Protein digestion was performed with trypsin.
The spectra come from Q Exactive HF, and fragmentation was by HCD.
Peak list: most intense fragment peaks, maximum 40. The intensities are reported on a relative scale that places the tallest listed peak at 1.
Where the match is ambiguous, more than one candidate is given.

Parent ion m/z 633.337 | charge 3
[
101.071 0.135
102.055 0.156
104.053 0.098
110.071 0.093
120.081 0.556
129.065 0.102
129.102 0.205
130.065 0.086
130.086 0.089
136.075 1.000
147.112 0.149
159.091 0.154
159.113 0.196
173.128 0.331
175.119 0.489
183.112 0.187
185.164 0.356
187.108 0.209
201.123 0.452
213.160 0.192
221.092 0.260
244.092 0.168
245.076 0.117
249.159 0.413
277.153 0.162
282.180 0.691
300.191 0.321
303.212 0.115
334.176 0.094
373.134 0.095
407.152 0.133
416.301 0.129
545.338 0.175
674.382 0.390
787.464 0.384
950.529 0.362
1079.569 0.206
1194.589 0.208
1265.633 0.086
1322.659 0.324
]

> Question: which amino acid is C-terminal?
It is arginine (R).

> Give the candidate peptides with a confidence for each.
LSVLYGADEYLEELKR
Match probability: 0.99

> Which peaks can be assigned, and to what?
101.071	int GA-CO
102.055	Imm-E
129.065	int GA
136.075	Imm-Y
159.113	int SV-CO
173.128	a2
175.119	y1
183.112	b2-H2O
185.164	int VL-CO
187.108	int SV
201.123	b2
213.160	int VL
221.092	int YG
244.092	int GAD
245.076	int DE
249.159	int LY-CO
277.153	int LY
282.180	b3-H2O
300.191	b3
303.212	y2
334.176	int LYG
373.134	int GADE
407.152	int YGAD
416.301	y3
545.338	y4
674.382	y5
787.464	y6
950.529	y7
1079.569	y8
1194.589	y9
1265.633	y10
1322.659	y11

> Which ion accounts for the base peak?
At m/z 136.075: Imm-Y, corresponding to the immonium ion of tyrosine.